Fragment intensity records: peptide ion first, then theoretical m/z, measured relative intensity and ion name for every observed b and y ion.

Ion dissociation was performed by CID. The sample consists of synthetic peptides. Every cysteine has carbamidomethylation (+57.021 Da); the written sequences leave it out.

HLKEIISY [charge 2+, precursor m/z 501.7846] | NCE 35
182.081 [490] = y1
251.150 [280] = b2
269.113 [769] = y2
311.190 [30] = b5²⁺
367.732 [180] = b6²⁺
379.245 [30] = b3
382.197 [80] = y3
411.248 [350] = b7²⁺
495.281 [20] = y4
508.288 [10] = b4
621.372 [230] = b5
624.324 [20] = y5
734.456 [999] = b6
752.419 [270] = y6
821.488 [310] = b7
865.503 [130] = y7

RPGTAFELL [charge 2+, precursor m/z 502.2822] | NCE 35
245.186 [101] = y2
254.161 [14] = b2
380.193 [72] = b7²⁺
412.230 [43] = b4
436.735 [999] = b8²⁺
630.336 [29] = b6
750.403 [29] = y7
759.378 [174] = b7
872.462 [261] = b8

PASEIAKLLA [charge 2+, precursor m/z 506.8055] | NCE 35
169.097 [110] = b2
203.139 [90] = y2
256.129 [50] = b3
316.223 [30] = y3
349.198 [40] = b7²⁺
385.172 [180] = b4
405.740 [210] = b8²⁺
444.318 [110] = y4
462.282 [619] = b9²⁺
498.256 [999] = b5
515.355 [210] = y5
569.293 [470] = b6
628.439 [180] = y6
697.388 [180] = b7
757.482 [70] = y7
810.472 [320] = b8
844.514 [390] = y8
915.551 [70] = y9
923.556 [70] = b9

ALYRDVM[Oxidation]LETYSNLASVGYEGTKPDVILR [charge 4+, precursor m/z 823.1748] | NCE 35
356.721 [20] = y6²⁺
376.552 [10] = y10³⁺
401.287 [20] = y3
420.769 [20] = y7²⁺
433.215 [20] = b7²⁺
489.758 [60] = b8²⁺
499.803 [10] = y9²⁺
500.355 [30] = y4
504.293 [20] = b4
554.279 [110] = b9²⁺
564.325 [20] = y10²⁺
573.321 [20] = y16³⁺
604.803 [150] = b10²⁺
611.335 [10] = y17³⁺
615.382 [20] = y5
619.320 [20] = b5
645.856 [70] = y11²⁺
674.367 [320] = y12²⁺
686.334 [40] = b11²⁺
694.700 [20] = y19³⁺
712.435 [90] = y6
718.388 [50] = b6
723.901 [140] = y13²⁺
728.383 [30] = y20³⁺
729.850 [90] = b12²⁺
767.417 [370] = y14²⁺
771.397 [30] = y21³⁺
786.872 [110] = b13²⁺
802.936 [999] = y15²⁺
809.092 [60] = y22³⁺
843.414 [400] = b14²⁺
858.104 [30] = y23³⁺
859.478 [160] = y16²⁺
860.088 [90] = b23³⁺
865.424 [80] = b7
878.932 [110] = b15²⁺
891.126 [30] = y24³⁺
892.439 [40] = b24³⁺
916.499 [250] = y17²⁺
922.448 [50] = b16²⁺
929.469 [20] = y25³⁺
930.781 [20] = b25³⁺
941.578 [20] = y8
960.015 [430] = y18²⁺
963.804 [60] = b26³⁺
971.983 [90] = b17²⁺
978.508 [70] = b8
981.502 [20] = y26³⁺
998.599 [40] = y9
1000.493 [50] = b18²⁺
1001.499 [40] = b27³⁺
1035.857 [70] = y27³⁺
1039.193 [20] = b28³⁺
1041.547 [170] = y19²⁺
1073.552 [10] = y28³⁺
1092.071 [190] = y20²⁺
1107.550 [60] = b9
1127.642 [10] = y10
1156.592 [40] = y21²⁺
1208.598 [30] = b10
1213.134 [20] = y22²⁺
1225.581 [20] = b22²⁺
1289.628 [20] = b23²⁺
1290.705 [10] = y11
1371.661 [10] = b11

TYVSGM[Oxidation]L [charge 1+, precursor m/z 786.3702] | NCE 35
265.118 [24] = b2
279.137 [146] = y2
336.159 [158] = y3
364.187 [73] = b3
423.191 [707] = y4
451.219 [110] = b4
508.240 [110] = b5
522.259 [999] = y5
655.276 [634] = b6
685.323 [37] = y6

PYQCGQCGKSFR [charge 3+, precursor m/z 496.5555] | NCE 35
175.119 [30] = y1
261.123 [150] = b2
297.672 [20] = y5²⁺
322.187 [10] = y2
377.687 [60] = y6²⁺
389.182 [110] = b3
409.219 [140] = y3
441.716 [20] = y7²⁺
470.227 [190] = y8²⁺
537.314 [20] = y4
549.213 [80] = b4
550.242 [380] = y9²⁺
594.336 [80] = y5
606.234 [539] = b5
614.271 [999] = y10²⁺
657.274 [40] = b11²⁺
695.803 [889] = y11²⁺
734.293 [20] = b6
754.366 [50] = y6
939.447 [20] = y8

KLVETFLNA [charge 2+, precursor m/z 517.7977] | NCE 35
204.098 [187] = y2
242.186 [31] = b2
317.182 [83] = y3
341.255 [198] = b3
359.710 [21] = b6²⁺
416.252 [208] = b7²⁺
464.250 [395] = y4
470.297 [229] = b4
473.274 [999] = b8²⁺
565.298 [156] = y5
571.345 [250] = b5
694.341 [146] = y6
718.413 [375] = b6
793.409 [42] = y7
831.497 [718] = b7
945.540 [94] = b8